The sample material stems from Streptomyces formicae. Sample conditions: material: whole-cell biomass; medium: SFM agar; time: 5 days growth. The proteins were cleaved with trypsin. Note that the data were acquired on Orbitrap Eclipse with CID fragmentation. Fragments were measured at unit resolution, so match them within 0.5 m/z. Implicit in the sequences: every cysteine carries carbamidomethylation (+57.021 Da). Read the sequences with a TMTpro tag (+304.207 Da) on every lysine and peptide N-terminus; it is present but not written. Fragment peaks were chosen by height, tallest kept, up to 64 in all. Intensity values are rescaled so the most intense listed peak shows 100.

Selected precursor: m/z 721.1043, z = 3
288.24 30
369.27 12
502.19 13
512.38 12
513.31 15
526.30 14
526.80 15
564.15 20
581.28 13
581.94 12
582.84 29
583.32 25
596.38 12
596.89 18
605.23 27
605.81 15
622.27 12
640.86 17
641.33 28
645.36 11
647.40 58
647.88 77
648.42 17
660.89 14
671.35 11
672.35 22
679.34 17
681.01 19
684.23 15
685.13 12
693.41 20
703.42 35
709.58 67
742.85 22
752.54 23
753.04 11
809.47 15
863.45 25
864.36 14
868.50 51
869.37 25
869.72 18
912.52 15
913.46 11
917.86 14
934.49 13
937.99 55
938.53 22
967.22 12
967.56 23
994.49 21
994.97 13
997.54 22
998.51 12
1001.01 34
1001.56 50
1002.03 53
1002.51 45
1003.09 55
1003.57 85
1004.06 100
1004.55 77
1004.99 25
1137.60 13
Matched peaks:
288.24 → y2
369.27 → b1(2+)
526.30 → b3(2+)
582.84 → b4(2+)
647.88 → b5(2+)
709.58 → a1
752.54 → b7(2+)
809.47 → b8(2+)
868.50 → y8
869.37 → y8 isotope
937.99 → b11(2+)
994.49 → b12(2+)
997.54 → y9
998.51 → y9 isotope
Rank 1: KQWLEPLLAGEIR
How sure: secure
Close rivals: none in contention
Modifications: only the fixed ones; Elemental formula: C88[13C]14H167N21[15N]4O25; Mass error: -0.2 ppm; Explained intensity: 27%; Cleavages seen: 8 of 12; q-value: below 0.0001; Order not fixed by the main ion series: Q2-W3, P6-L7, A9-E11